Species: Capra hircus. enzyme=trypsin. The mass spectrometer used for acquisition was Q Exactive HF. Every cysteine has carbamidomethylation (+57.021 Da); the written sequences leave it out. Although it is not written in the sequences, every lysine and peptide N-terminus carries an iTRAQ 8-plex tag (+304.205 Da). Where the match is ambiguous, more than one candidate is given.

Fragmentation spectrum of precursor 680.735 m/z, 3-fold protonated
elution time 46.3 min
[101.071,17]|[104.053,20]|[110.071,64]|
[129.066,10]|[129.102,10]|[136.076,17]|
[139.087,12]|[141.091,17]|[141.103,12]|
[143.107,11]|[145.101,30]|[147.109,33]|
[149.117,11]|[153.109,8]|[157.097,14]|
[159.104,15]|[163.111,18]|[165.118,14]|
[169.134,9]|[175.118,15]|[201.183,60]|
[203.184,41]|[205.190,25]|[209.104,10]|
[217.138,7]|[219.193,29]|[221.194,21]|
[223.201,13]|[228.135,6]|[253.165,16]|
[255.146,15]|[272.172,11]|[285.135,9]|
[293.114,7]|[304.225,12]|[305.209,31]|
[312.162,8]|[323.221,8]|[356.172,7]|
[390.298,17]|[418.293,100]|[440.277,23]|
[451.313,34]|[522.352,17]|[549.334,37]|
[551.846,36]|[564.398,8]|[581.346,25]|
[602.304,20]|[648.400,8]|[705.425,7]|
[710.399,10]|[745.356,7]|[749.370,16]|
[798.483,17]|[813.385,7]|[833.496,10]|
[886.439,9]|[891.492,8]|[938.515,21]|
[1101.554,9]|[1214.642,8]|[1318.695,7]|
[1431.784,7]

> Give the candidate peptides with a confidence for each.
1. IYELDLRPVDAK - 99%

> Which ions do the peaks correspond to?
mz,ion
451.313,y1+ +K
522.352,y2+ +A
833.496,y5+ +PVD
551.846,y7++ +LR
418.293,b1+ +I
710.399,b3+ +YE
938.515,b5+ +LD
253.165,y2-NH3++
390.298,a1+
136.076,imm Y
305.209,intact tag